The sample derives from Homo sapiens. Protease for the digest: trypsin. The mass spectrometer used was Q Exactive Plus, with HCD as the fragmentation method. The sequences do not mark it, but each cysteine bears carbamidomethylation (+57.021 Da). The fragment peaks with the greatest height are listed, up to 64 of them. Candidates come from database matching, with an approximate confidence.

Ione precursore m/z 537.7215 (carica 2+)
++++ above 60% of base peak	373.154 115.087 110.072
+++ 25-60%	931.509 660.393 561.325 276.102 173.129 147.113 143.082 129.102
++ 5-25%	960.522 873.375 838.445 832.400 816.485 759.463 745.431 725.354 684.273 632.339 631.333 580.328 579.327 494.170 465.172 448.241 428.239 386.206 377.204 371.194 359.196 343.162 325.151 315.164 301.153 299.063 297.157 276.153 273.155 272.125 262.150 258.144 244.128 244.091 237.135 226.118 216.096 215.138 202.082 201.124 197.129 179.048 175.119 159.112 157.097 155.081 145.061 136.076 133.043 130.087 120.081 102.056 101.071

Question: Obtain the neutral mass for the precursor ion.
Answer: 1073.428 Da, calculated as (m/z − 1.00728) × 2.

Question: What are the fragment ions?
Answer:
imm. C(cam)	133.043
b2	145.061
y1	179.048
b3	202.082
a4	273.155
y2	276.102
b4	301.153
y3	373.154
b8-H2O	684.273

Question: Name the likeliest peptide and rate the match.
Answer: SGGVCGPSPPC
Reliability: 0.99

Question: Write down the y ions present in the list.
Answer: y1, y2 and y3.